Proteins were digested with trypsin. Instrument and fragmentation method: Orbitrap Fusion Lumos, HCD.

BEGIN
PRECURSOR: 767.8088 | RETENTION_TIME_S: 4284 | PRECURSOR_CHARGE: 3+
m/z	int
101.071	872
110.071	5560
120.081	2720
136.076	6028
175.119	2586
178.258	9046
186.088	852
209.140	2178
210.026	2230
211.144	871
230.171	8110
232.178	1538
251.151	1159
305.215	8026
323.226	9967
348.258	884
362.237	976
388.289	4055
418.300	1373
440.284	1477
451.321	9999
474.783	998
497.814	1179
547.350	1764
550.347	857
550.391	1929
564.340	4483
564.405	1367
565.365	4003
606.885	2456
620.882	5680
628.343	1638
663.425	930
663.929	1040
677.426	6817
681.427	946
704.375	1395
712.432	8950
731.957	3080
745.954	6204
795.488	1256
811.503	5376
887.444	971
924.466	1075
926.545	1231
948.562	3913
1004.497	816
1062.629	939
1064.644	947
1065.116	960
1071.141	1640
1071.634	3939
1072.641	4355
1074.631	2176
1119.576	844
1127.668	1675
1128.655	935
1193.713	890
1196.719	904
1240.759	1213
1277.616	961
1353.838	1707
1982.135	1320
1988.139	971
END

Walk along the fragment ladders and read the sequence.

The precursor sits at m/z 767.8088 with charge 3+, so the neutral mass is 2300.405 Da.

y fragments, read from the C-terminus, starting with one water and one proton (19.018):
y1 451.321: +432.303 = K(+304.21)
y2 565.365: +114.044 = N
y3 712.432: +147.067 = F
y4 811.503: +99.071 = V
y5 948.562: +137.059 = H
Gap between the last y ion and the whole peptide (MH+): 1352.85 = an unresolved gap

b series, read from the N-terminus, beginning at a proton (1.007):
b1 362.237: +361.230 = G with the terminal +304.21
b? 1127.668: +765.431 = an unresolved gap
b? 1240.759: +113.091 = L/I
b? 1353.838: +113.079 = L/I

Together the steps give (tmtpro)-G{765.431}LLHVFNK(tmtpro), with each open stretch written as its mass. L is written for L/I.

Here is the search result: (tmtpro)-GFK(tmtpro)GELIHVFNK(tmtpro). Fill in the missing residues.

The gap of 765.431 is FK(tmtpro)GE, calculated 765.435.
Its calculated mass is 2300.383 Da, and the precursor gives 2300.405.

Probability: 90%
Fragment matches:
- H immonium, 110.071
- F immonium, 120.081
- internal IH, 251.151
- intact tag, 305.215
- b1+, 362.237
- y1+, 451.321
- y5++, 474.783
- y2-H2O+, 547.350
- b5++, 564.340
- y2+, 565.365
- b6++, 620.882
- b7++, 677.426
- y3+, 712.432
- b8++, 745.954
- b9++, 795.488
- y4+, 811.503
- y5+, 948.562
- b5+, 1127.668
- b6+, 1240.759
- b7+, 1353.838